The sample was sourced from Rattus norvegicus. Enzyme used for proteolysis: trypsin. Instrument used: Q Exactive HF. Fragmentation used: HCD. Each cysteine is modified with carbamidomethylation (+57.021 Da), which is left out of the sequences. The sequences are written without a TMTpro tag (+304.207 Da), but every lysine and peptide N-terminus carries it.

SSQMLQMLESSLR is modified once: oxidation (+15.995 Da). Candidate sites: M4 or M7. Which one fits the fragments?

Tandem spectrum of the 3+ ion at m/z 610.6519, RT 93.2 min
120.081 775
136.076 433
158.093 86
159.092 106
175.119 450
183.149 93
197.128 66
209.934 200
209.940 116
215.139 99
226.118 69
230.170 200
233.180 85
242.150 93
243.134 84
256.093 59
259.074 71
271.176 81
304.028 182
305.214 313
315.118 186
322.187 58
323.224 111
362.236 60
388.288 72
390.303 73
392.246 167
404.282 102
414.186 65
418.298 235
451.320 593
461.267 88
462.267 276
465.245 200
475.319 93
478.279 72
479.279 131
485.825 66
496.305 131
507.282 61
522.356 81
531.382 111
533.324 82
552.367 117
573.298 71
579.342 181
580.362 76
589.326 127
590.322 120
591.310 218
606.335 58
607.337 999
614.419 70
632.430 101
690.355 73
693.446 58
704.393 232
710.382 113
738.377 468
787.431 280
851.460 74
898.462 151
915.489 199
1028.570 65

Judged by b4 at 738.377 and b5 at 851.460, the fit is to M7 and not to M4. Modified at M7: SSQMLQM(+15.99)LESSLR.

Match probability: 0.99
Ion assignments: y1 at 175.119, y4 at 462.267, y5 at 591.310, y6 at 704.393, b1 at 392.246, b2 at 479.279, b3 at 607.337, b4 at 738.377, b5 at 851.460, y1-NH3 at 158.093, y2-NH3 at 271.176, y5-H2O at 573.298, y7-CH4SO at 787.431, y8-CH4SO at 915.489, y9-CH4SO at 1028.570, b2-H2O at 461.267, b3-H2O at 589.326, a3 at 579.342, a4 at 710.382, cleaved tag at 305.214